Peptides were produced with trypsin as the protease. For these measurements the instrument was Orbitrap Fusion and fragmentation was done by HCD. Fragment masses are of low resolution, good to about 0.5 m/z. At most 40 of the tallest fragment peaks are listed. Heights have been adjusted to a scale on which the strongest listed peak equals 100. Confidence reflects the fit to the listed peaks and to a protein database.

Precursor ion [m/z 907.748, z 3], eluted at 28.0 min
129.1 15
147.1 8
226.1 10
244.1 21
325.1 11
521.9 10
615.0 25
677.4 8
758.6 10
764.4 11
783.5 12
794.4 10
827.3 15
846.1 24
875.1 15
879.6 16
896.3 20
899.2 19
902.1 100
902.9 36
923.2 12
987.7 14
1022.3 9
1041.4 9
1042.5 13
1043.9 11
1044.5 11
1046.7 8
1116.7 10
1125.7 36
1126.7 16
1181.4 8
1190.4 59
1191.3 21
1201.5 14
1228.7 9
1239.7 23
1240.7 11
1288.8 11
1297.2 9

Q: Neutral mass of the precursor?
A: Subtract 1.00728 from the m/z and multiply the result by 3: 2720.222 Da.

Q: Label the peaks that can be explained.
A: [(129.1, "y1-18"), (147.1, "y1"), (226.1, "b2-18"), (244.1, "b2"), (325.1, "b3-18"), (521.9, "y8^2"), (615.0, "y10^2"), (764.4, "y6"), (879.6, "y7"), (902.1, "p-18^3"), (923.2, "y15^2"), (987.7, "y16^2"), (1042.5, "y8"), (1043.9, "b17^2 or y17^2"), (1116.7, "y18-18^2"), (1125.7, "y18^2"), (1190.4, "y19^2"), (1228.7, "y10"), (1239.7, "y20^2")]

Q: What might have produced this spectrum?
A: ENVEYIEREESDGEYDEFGRKK
Posterior probability: 99%
Lower-ranked matches: none

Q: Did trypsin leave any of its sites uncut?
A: The number of missed sites is 3: after R8, R20 and K21.